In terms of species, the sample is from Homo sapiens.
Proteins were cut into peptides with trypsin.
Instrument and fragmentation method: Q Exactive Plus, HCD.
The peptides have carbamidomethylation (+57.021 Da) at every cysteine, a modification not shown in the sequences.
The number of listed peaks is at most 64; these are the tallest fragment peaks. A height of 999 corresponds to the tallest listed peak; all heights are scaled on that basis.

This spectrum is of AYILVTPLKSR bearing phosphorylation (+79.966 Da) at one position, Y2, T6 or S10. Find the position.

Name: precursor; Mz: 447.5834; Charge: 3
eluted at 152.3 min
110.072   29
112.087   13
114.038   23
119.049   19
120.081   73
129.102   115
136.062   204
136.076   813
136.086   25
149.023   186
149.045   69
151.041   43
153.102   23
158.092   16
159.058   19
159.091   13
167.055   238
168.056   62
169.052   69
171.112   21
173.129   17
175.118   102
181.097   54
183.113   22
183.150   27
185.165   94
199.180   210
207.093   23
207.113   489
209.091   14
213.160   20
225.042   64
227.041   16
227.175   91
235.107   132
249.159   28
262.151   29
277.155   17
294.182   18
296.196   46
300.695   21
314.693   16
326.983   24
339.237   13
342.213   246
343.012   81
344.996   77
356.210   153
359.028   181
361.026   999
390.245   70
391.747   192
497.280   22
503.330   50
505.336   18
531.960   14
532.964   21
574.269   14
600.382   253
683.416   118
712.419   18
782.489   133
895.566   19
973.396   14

The modification resides on T6; written in full, AYILVT(ph)PLKSR. The signal assigned to b2 at 235.107 and y8^2 at 497.280 is compatible with T6 and not with Y2. ion(s): y3 at 390.245, y4 at 503.330 and y5 at 600.382 | fits: T6 | does not fit: S10.

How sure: almost certain
Matched peaks: R-NH3 immonium at 112.087; Y immonium at 136.076; y1-NH3 at 158.092; y1 at 175.118; int(LV-CO) at 185.165; int(IL-CO) at 199.180; a2 at 207.113; int(LV) at 213.160; int(IL) at 227.175; b2 at 235.107; int(YI-CO) at 249.159; y2 at 262.151; int(YI) at 277.155; y5^2 at 300.695; int(PLK) at 339.237; y6-H3PO4^2 at 342.213; y3 at 390.245; y7-H3PO4^2 at 391.747; y8^2 at 497.280; y4 at 503.330; y5 at 600.382; y6-H3PO4 at 683.416; y7-H3PO4 at 782.489; y8-H3PO4 at 895.566